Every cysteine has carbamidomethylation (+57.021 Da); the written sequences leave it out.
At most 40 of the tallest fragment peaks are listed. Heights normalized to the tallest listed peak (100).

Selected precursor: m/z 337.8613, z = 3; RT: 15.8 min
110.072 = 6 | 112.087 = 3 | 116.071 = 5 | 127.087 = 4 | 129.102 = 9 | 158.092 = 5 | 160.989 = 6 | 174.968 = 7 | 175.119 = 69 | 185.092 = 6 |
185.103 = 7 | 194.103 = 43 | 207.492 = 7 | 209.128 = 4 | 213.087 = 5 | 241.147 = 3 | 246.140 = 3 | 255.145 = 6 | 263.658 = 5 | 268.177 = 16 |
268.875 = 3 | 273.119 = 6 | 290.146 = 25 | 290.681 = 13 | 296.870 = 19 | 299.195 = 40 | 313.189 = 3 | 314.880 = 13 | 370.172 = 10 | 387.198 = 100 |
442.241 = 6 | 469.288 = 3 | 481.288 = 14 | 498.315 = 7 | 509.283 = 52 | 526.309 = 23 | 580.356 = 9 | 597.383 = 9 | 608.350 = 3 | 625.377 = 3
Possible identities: {"KRPSGVPDR": 0.99}
PTMs: none
Chemical formula: C42H74N16O13
Monoisotopic mass: 1010.5621 Da
Error: -0.1 ppm
Cleavages seen: 6 of 8
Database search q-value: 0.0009
Observed mass: 1010.562 Da
Specificity: one end was not made by the enzyme
Order not fixed by the main ion series: R2-S4
Ion assignments:
- 112.087: Imm-R-NH3
- 158.092: y1-NH3
- 175.119: y1
- 185.092: PS internal
- 194.103: y3^2+
- 213.087: PD internal
- 255.145: b5-NH3^2+
- 263.658: b5^2+
- 268.177: b2-NH3
- 273.119: y2-NH3
- 290.146: y2
- 313.189: b6^2+
- 370.172: y3-NH3
- 387.198: y3
- 442.241: y8^2+
- 469.288: b4
- 498.315: a5
- 509.283: b5-NH3
- 526.309: b5
- 597.383: a6
- 608.350: b6-NH3
- 625.377: b6

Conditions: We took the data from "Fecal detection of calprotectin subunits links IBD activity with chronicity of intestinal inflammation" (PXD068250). The sample comes from Homo sapiens. Stool supernatant co-immunoprecipitation with S100A8 or S100A9 antibodies on magnetic beads, formic acid elution, trypsin digestion with DTT/iodoacetamide; some samples spiked with heavy peptides; LC-MS/MS on Orbitrap Eclipse. Proteins were subjected to digestion with trypsin. Peptides were fragmented with HCD and the spectra were recorded on Orbitrap Eclipse.